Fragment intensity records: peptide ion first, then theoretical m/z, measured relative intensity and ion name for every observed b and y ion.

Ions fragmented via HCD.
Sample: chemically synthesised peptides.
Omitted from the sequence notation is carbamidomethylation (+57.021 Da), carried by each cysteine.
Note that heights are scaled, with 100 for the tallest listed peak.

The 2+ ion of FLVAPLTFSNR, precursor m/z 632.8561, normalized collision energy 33
175.119 3 y1
261.160 76 b2
360.228 27 b3
376.194 3 y3
417.727 20 y7++
431.265 4 b4
453.246 4 y8++
523.262 6 y4
624.310 16 y5
737.394 7 y6
834.447 100 y7
905.484 45 y8
1004.552 40 y9
1117.636 2 y10

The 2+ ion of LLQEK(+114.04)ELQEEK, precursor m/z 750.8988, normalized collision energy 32
147.113 29 y1
227.175 42 b2
276.155 43 y2
355.234 23 b3
405.198 34 y3
509.264 13 y7++
533.257 40 y4
613.325 7 b9++
637.815 21 y9++
646.341 57 y5
694.357 33 y10++
775.383 75 y6
1017.521 73 y7
1096.600 7 b8
1146.564 100 y8
1274.622 52 y9
1387.706 8 y10

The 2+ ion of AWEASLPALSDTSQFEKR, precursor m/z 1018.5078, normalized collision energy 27
175.119 4 y1
258.124 12 b2
303.214 4 y2
387.166 15 b3
458.203 7 b4
545.235 8 b5
579.325 2 y4
658.320 10 b6
689.852 22 y12++
746.394 6 y13++
789.910 4 y14++
794.416 1 y6
825.428 8 y15++
826.409 1 b8
889.950 7 y16++
895.463 7 y7
939.493 1 b9
982.989 1 y17++
1010.490 12 y8
1097.522 13 y9
1210.606 4 y10
1281.643 3 y11
1378.696 100 y12
1491.780 5 y13
1578.812 6 y14
1649.849 3 y15

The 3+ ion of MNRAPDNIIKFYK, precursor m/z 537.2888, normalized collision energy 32
147.113 53 y1
310.176 36 y2
343.158 4 b6++
349.715 12 y5++
400.179 22 b7++
402.192 11 b3
406.257 3 y6++
456.721 14 b8++
457.245 47 y3
463.279 17 y7++
473.229 19 b4
577.311 3 b10++
585.340 55 y4
650.845 15 b11++
685.309 52 b6
698.424 72 y5
732.377 13 b12++
739.909 21 y12++
799.352 100 b7
811.508 5 y6
912.436 27 b8
1025.520 12 b9

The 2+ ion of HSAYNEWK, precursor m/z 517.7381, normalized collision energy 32
147.113 54 y1
225.098 77 b2
287.124 1 b5++
296.135 15 b3
333.192 93 y2
351.646 1 b6++
459.199 14 b4
462.235 9 y3
573.242 29 b5
576.278 11 y4
702.284 95 b6
739.341 15 y5
810.378 47 y6
888.363 16 b7
897.410 100 y7

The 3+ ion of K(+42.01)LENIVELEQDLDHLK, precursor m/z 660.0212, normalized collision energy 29
147.113 13 y1
260.197 13 y2
284.197 32 b2
370.221 24 b6++
397.256 22 y3
413.239 15 b3
434.742 21 b7++
499.251 7 y8++
512.283 20 y4
527.282 27 b4
555.806 19 b9++
620.314 10 y10++
625.367 19 y5
640.366 100 b5
669.849 17 y11++
726.391 8 y12++
739.435 30 b6
740.394 43 y6
783.412 15 y13++
847.933 52 y14++
868.477 90 b7
904.475 14 y15++
916.475 3 b15++
981.562 8 b8
997.495 52 y8
1110.579 37 y9
1239.622 41 y10
1338.690 9 y11

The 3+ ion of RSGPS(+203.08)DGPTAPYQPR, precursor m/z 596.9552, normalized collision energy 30
175.119 7 y1
244.140 2 b2
272.172 10 y2
301.162 2 b3
330.677 29 y5++
366.195 2 y6++
400.230 3 y3
563.294 11 y4
660.346 100 y5
695.318 1 b12++
731.383 17 y6
803.353 2 b6
832.431 8 y7
860.374 2 b7
986.505 64 y9
1101.532 2 y10
1129.512 4 b10

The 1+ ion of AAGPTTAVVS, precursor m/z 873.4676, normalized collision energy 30
143.081 2 b2
200.103 4 b3
205.118 3 y2
297.156 12 b4
398.203 16 b5
499.251 43 b6
570.288 88 b7
669.357 100 b8
674.372 6 y7
731.393 8 y8
768.425 29 b9

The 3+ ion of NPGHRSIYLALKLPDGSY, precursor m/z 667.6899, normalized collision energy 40
182.081 100 y1
212.103 14 b2
269.113 27 y2
281.646 2 b5++
325.162 12 b6++
326.135 4 y3
381.704 15 b7++
441.162 3 y4
463.236 24 b8++
519.778 17 b9++
538.214 72 y5
555.296 17 b10++
562.284 5 b5
611.838 2 b11++
649.316 9 b6
651.298 16 y6
732.428 4 b13++
762.401 12 b7
779.393 7 y7
892.477 6 y8
925.464 14 b8
963.515 5 y9
1038.548 6 b9
1109.585 12 b10
1222.669 11 b11